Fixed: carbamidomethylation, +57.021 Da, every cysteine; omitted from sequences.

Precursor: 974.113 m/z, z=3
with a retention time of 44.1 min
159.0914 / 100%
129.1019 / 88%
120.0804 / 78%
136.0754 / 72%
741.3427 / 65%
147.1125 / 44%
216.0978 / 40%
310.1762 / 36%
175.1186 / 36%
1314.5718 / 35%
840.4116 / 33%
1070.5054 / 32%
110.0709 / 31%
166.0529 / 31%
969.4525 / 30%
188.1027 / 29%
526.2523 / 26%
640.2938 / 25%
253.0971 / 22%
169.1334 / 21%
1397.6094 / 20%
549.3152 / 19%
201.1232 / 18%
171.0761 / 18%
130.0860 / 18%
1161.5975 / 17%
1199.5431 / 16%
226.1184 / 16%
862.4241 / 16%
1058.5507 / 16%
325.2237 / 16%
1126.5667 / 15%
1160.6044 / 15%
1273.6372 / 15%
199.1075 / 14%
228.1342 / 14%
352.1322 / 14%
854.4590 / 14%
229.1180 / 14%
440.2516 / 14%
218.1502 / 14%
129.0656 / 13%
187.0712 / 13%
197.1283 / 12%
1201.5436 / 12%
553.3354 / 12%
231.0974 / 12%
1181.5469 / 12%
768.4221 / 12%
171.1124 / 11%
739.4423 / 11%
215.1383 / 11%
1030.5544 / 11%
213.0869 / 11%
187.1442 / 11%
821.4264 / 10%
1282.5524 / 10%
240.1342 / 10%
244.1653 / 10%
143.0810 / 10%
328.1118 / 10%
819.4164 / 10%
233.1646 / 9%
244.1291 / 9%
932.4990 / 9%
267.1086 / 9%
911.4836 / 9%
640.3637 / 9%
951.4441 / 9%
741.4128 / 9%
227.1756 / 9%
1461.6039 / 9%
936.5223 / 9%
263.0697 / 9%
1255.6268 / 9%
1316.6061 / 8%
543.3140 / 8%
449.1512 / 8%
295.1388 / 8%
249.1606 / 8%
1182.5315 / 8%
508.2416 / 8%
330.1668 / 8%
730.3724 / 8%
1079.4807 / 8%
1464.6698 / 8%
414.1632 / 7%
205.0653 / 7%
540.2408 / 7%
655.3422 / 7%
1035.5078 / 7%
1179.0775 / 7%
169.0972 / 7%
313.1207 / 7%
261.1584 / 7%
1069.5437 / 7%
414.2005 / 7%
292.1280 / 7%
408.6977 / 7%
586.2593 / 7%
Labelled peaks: 147.1125 [y_1 +K] | 310.1762 [y_2 +Y] | 526.2523 [y_4 +SE] | 640.2938 [y_5 +N] | 741.3427 [y_6 +T] | 840.4116 [y_7 +V] | 969.4525 [y_8 +E] | 1070.5054 [y_9 +T] | 1199.5431 [y_10 +E] | 1314.5718 [y_11 +D] | 1461.6039 [y_12 +M(ox)] | 216.0978 [b_2 +NT] | 655.3422 [b_6] | 768.4221 [b_7 +I] | 1069.5437 [b_10 +SVD] | 1126.5667 [b_11 +G] | 1273.6372 [b_12 +F] | 730.3724 [b_13(2+) +W] | 129.1019 [y_1-H2O] | 130.0860 [y_1-NH3] | 508.2416 [y_4-H2O] | 951.4441 [y_8-H2O] | 1397.6094 [y_12-CH4SO] | 295.1388 [b_3-H2O] | 936.5223 [b_9-H2O] | 1255.6268 [b_12-H2O] | 188.1027 [a_2] | 169.1334 [int(PV-CO)] | 171.1124 [int(TP-CO)] | 197.1283 [int(PV)] | 199.1075 [int(TP)] | 201.1232 [int(IS)] | 213.0869 [int(ET-H2O)] | 229.1180 [int(DI)] | 231.0974 [int(ET)] | 244.1291 [int(KD)] | 263.0697 [int(M(ox)D)] | 325.2237 [int(PVK)] | 330.1668 [int(TEV)] | 440.2516 [int(PVKD)] | 449.1512 [int(WM(ox)D)] | 553.3354 [int(PVKDI)] | 640.3637 [int(PVKDIS)] | 120.0804 [immonium F] | 136.0754 [immonium Y] | 159.0914 [immonium W]
Potential peptides:
* NTPVKDISVDGFWM(ox)DETEVTNSEYK, 0.99
Modifications: oxidation on M14
Formula: C127H190N30O47S
Calculated mass: 2919.3120 Da
Backbone bonds with an ion: 17 of 24
Residues whose order the peaks leave open: N1-T2, P3-D6, S8-D10, S22-E23
Probable co-eluting peptide: M(ox)GFVGYRHDYFGGEEPEIGTNGFGLR (3+, m/z 974.45): 175.1186 [y_1] | 205.0653 [b_2] | 352.1322 [b_3] | 549.3152 [y_5] | 821.4264 [y_8] | 1160.6044 [y_11]

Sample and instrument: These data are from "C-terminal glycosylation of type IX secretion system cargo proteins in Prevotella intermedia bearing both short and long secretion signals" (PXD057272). Species sampled: Prevotella intermedia ATCC 25611 = DSM 20706. Conditions of this sample: strain: ATCC 25611; medium: brain-heart infusion and tryptic soy broth with hemin, vitamin K and cysteine; time: 24 h growth. The sample was digested using trypsin. What were the spectra measured on? Orbitrap Fusion Lumos.